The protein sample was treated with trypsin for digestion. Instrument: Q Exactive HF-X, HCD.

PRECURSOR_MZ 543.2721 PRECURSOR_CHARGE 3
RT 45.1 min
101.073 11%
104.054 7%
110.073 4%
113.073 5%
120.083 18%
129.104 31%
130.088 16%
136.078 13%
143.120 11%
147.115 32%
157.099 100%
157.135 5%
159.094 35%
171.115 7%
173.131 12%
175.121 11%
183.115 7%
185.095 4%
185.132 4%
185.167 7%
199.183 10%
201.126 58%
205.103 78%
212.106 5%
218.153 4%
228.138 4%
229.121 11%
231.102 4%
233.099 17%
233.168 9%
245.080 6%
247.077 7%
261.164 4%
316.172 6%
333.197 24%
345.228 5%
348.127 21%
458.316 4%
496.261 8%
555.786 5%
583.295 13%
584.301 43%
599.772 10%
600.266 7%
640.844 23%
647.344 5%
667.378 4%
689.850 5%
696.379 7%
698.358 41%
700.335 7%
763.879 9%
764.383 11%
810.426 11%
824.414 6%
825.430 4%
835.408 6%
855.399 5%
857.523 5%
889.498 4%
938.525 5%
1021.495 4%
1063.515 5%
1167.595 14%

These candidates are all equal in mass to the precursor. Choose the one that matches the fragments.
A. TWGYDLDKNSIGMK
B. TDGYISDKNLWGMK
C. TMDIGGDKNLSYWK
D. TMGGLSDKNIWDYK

C, peptide TMDIGGDKNLSYWK. Series b and y, matched ions: 2 for A, 3 for B, 15 for C and 4 for D.

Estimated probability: 99%
Peaks accounted for:
- M immonium, 104.054
- y1-H2O+, 129.104
- y1-NH3+, 130.088
- Y immonium, 136.078
- int. IG-CO, 143.120
- y1+, 147.115
- W immonium, 159.094
- int. IG, 171.115
- int. LS-CO, 173.131
- int. LS-H2O, 183.115
- int. LS, 201.126
- a2+, 205.103
- int. NL, 228.138
- int. DI, 229.121
- b2+, 233.099
- int. MD, 247.077
- y2-NH3+, 316.172
- y2+, 333.197
- b3+, 348.127
- y3+, 496.261
- y9++, 555.786
- y4+, 583.295
- y10++, 584.301
- y11++, 640.844
- y12-NH3++, 689.850
- y5+, 696.379
- y12++, 698.358
- y13++, 763.879
- y13++ M+1, 764.383
- y6+, 810.426
- y7+, 938.525
- y10+, 1167.595